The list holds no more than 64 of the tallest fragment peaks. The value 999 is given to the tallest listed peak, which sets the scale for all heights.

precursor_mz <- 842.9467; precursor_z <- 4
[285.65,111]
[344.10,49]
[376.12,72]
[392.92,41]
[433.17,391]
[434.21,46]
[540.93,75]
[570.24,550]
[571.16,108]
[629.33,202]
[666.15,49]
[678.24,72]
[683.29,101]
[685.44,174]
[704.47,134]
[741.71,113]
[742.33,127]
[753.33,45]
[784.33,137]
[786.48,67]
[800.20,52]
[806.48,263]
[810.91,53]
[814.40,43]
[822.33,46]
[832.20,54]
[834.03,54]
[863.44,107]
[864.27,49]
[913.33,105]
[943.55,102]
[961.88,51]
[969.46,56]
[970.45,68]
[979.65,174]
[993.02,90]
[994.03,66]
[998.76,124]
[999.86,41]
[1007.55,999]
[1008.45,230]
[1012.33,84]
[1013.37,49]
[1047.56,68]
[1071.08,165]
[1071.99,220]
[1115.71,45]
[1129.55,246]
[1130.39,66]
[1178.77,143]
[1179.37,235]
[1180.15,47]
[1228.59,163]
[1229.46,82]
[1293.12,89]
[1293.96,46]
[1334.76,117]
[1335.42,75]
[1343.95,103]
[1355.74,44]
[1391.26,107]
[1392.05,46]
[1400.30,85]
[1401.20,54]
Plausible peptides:
1. [TMT6plex]-YATTGK[TMT6plex]C[Carbamidomethyl]ELENC[Carbamidomethyl]QPFVVETLHGK[TMT6plex] (prob. 0.99)
PTMs: a TMT 6/10/11-plex tag on the N-terminus, a TMT 6/10/11-plex tag on K6, carbamidomethylation on C7, carbamidomethylation on C12 and a TMT 6/10/11-plex tag on K23
Molecular formula: C140[13C]12H241N34[15N]3O44S2
Monoisotopic mass: 3367.7513 Da
Precursor mass error: +1.9 ppm
Share of listed intensity explained: 66%
Backbone bonds with an ion: 15 of 22
Protein: Amidophosphoribosyltransferase (PPAT, Q06203)
Protein positions: 94-116
Species: Homo sapiens
Residues the ladder does not order: Y1-K6, C7-E8, P14-F15
Marked peaks:
mz,ion
376.12,y1
433.17,y2
570.24,y3
285.65,y3^2
683.29,y4
784.33,y5
913.33,y6
1012.33,y7
1355.74,y10
678.24,y10^2
742.33,y11^2
822.33,y12^2
540.93,b6^2
685.44,b8^2
741.71,b9^2
806.48,b10^2
863.44,b11^2
943.55,b12^2
1007.55,b13^2
1129.55,b15^2
1179.37,b16^2
1228.59,b17^2
1293.12,b18^2
1343.95,b19^2
1400.30,b20^2
979.65,b21^3
1334.76,b19-18^2
1391.26,b20-18^2
434.21,y2 M+1
571.16,y3 M+1
1013.37,y7 M+1

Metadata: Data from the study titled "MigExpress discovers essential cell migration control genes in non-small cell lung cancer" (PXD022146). Sample source (organism): Homo sapiens. Sample conditions: material: cultured cells (cell lysate); medium: RPMI with 10% FBS. The proteins underwent trypsin digestion. The peptide ions were fragmented by CID; the mass spectrometer was Orbitrap Fusion Lumos. Fragment m/z values are accurate only to about 0.5.